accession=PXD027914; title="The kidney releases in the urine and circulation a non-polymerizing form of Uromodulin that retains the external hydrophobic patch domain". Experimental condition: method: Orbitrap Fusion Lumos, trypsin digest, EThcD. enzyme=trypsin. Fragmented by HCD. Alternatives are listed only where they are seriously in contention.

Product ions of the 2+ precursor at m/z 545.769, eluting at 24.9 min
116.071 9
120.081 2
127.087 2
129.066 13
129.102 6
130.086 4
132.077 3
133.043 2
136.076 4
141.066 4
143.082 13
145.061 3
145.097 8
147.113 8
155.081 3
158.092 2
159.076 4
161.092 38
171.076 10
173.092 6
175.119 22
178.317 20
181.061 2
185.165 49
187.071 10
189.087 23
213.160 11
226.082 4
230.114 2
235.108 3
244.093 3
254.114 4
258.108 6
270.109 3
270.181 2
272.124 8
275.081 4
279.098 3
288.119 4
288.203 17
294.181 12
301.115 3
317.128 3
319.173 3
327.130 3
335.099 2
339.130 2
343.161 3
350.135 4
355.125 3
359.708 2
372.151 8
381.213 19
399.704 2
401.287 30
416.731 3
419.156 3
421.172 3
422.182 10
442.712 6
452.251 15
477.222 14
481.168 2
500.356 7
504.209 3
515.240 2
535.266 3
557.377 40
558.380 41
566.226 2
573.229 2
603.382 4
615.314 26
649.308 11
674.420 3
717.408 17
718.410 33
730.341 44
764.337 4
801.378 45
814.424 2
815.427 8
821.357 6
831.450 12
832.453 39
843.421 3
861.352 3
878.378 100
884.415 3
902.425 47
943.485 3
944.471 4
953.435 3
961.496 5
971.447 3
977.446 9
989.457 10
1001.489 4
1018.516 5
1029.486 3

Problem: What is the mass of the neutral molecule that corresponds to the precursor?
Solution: The m/z less the proton mass (1.00728), all multiplied by 2, is 1089.523 Da.

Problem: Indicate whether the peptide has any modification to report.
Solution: No, there is none to report.

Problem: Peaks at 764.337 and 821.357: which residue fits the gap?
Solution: Delta = 57.020; match: glycine (G) (residue mass 57.021).

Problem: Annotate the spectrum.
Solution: 158.092 -> y1-NH3, 175.119 -> y1, 185.165 -> a2, 213.160 -> b2, 270.181 -> b3, 319.173 -> y3, 343.161 -> internal DNL, 422.182 -> y4, 535.266 -> y5, 649.308 -> y6, 764.337 -> y7, 821.357 -> y8, 861.352 -> y9-NH3, 878.378 -> y9, 977.446 -> y10

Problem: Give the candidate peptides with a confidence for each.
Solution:
  LVGGDNLCSGR: high, 99%

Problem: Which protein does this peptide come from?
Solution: CD5 antigen-like (CD5L, O43866), residues 246 to 256.

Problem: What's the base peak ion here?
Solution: Ion y9 is the peak at m/z 878.378: the last 9 residues (GGDNLCSGR), charge 1+.

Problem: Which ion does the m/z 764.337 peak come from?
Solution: The peak at m/z 764.337 comes from y7, that is, the last 7 residues (DNLCSGR), charge 1+.

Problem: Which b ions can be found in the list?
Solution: b2 and b3.